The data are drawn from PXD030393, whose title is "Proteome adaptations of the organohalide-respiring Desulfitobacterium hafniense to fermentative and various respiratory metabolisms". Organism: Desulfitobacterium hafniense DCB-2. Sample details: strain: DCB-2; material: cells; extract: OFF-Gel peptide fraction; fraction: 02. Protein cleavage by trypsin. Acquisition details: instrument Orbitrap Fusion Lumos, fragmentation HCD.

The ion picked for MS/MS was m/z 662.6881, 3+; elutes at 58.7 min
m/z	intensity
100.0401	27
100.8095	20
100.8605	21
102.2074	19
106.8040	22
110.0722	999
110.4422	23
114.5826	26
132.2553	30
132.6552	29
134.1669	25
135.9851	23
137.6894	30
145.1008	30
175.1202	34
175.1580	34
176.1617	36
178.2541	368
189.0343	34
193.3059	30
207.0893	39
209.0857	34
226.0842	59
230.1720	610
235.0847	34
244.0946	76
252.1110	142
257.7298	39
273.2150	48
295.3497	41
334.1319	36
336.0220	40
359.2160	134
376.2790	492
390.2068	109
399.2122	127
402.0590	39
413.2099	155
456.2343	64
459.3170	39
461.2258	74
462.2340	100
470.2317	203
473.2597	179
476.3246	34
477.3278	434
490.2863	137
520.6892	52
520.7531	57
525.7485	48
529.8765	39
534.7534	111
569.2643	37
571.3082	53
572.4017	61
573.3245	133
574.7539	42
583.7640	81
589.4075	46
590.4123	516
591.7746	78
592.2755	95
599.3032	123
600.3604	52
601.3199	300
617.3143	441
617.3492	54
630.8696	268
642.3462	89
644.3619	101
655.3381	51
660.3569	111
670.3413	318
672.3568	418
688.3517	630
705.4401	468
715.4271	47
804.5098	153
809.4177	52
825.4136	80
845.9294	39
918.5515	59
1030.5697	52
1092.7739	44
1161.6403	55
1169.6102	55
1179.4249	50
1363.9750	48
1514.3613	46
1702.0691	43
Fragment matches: -
Interpretation: unknown
Measured neutral mass: 1985.042 Da